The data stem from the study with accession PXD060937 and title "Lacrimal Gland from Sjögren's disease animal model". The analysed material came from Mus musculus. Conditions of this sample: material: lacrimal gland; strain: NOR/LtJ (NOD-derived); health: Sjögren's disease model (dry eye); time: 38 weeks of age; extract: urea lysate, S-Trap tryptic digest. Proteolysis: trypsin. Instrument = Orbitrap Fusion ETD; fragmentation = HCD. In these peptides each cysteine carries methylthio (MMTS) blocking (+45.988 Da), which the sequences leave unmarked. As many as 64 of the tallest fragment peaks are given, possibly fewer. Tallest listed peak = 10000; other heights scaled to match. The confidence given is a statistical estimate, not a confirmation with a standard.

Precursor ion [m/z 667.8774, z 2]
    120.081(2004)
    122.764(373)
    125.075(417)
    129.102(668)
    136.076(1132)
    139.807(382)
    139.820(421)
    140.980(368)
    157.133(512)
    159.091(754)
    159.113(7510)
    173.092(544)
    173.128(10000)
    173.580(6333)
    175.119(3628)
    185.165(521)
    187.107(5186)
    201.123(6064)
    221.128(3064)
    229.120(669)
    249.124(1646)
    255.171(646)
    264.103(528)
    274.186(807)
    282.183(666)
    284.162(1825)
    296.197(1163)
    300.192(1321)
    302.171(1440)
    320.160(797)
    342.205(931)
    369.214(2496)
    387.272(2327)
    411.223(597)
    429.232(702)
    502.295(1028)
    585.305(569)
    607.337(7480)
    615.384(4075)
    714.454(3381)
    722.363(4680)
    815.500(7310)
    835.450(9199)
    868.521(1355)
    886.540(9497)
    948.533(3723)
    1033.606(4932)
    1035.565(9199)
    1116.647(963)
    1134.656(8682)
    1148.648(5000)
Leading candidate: SVLSILDWFVR [almost certain, 99%]
PTMs: none | Elemental formula: C64H99N15O16 | Theoretical neutral mass: 1333.7394 Da | Matched intensity: 44% | Taxon: Mus musculus | Observed mass: 1333.740 Da
Peak identities:
175.12,y_1
274.19,y_2
607.34,y_4
722.36,y_5
835.45,y_6
948.53,y_7
1035.57,y_8
1148.65,y_9
187.11,b_2
300.19,b_3
282.18,b_3-H2O
369.21,b_4-H2O
159.11,a_2
229.12,internal-LD
342.21,internal-ILD
429.23,internal-SILD
120.08,F immonium
159.09,W immonium
Looks chimeric with: TVTFATVIDIVR (2+, m/z 667.89): b_2 201.12, b_3 302.17, y_3 387.27, y_5 615.38, y_6 714.45, y_7 815.50, y_8 886.54, y_9 1033.61, y_10 1134.66